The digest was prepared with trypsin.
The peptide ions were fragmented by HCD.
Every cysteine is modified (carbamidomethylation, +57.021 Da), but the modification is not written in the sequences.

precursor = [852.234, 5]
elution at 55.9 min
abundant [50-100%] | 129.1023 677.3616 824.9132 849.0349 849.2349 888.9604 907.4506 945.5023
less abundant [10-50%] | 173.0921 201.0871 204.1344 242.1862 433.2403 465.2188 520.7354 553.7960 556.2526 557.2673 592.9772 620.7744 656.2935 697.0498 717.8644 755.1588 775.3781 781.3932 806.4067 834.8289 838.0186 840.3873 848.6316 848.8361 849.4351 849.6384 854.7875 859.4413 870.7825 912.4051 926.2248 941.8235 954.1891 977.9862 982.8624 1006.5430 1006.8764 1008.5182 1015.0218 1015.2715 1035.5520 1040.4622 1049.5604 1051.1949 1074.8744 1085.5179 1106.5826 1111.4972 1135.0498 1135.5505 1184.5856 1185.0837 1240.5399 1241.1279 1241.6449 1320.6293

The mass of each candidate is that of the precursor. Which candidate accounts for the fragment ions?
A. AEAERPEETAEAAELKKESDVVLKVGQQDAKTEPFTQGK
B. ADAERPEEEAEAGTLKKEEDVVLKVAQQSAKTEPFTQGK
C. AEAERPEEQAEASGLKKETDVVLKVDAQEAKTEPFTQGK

Option C: AEAERPEEQAEASGLKKETDVVLKVDAQEAKTEPFTQGK. Matched b and y ions: 13 for A, 11 for B and 34 for C.

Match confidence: 0.99
Explained peaks: 129.10 = y1-H2O, 173.09 = a2, 201.09 = b2, 204.13 = y2, 242.19 = int. LK, 433.24 = y4, 520.74 = b9^2, 553.80 = y10^2, 556.25 = b10^2, 557.27 = b5, 592.98 = y16^3, 620.77 = b11^2, 656.29 = b12^2, 677.36 = y6, 717.86 = y13^2, 775.38 = y14^2, 806.41 = y7, 824.91 = y15^2, 848.63 = precursor-H2O^5, 848.84 = precursor-NH3^5, 849.03 = precursor-NH3^5 13C, 849.23 = precursor-NH3^5 13C2, 849.44 = precursor-NH3^5 13C3, 888.96 = y16^2, 907.45 = y8, 912.41 = b8, 941.82 = b26^3, 945.50 = y17^2, 982.86 = y27^3, 1006.54 = y28^3, 1006.88 = y28^3 13C, 1035.55 = y9, 1040.46 = b9, 1049.56 = y29^3, 1051.19 = b29^3, 1074.87 = b30^3, 1085.52 = b20^2, 1106.58 = y10, 1111.50 = b10, 1135.05 = b21^2, 1135.55 = b21^2 13C, 1184.59 = b22^2, 1185.08 = b22^2 13C, 1240.54 = b11, 1241.13 = b23^2